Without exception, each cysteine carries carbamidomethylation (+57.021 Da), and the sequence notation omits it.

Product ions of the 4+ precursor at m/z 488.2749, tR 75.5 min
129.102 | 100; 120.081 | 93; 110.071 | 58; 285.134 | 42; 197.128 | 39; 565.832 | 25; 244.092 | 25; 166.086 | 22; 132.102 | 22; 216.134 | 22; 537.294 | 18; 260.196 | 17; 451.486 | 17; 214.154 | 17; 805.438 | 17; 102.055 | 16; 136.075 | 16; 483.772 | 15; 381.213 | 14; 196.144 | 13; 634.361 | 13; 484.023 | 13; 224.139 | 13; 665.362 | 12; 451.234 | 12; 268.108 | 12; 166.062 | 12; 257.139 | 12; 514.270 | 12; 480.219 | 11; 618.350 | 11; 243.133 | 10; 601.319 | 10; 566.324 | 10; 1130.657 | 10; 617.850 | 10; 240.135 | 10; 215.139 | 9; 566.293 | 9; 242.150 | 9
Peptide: QLVGDAVHPQFKEIQKL
Assignment confidence: 0.90
Chemical formula: C89H144N24O25
Precursor mass error: -1.5 ppm
Taxon: Homo sapiens
Order not shown by the fragments: Q1-L2, G4-V7, P9-Q15
Peak assignments: 102.06 (imm E); 110.07 (imm H); 120.08 (imm F); 132.10 (y1); 214.15 (a2); 215.14 (int EI-CO); 224.14 (b2-H2O); 242.15 (b2); 243.13 (int EI); 244.09 (int GDA); 260.20 (y2); 381.21 (b4-NH3); 483.77 (p-H2O 4+); 484.02 (p-NH3 4+); 514.27 (b10-H2O 2+); 537.29 (y14 3+); 565.83 (y9 2+); 566.29 (b6-H2O); 634.36 (y10 2+); 665.36 (b7-H2O); 805.44 (y14 2+); 1130.66 (y9)

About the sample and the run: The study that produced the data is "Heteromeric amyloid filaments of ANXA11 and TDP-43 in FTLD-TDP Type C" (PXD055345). The material is from Homo sapiens. Conditions of this sample: material: prefrontal cortex, sarkosyl-insoluble filament extract; clinical group: FTLD-TDP type C; extract: sarkosyl-insoluble, chymotrypsin digest; fraction: 1. Digest: chymotrypsin. Fragmentation by HCD; spectra measured on Q Exactive Plus.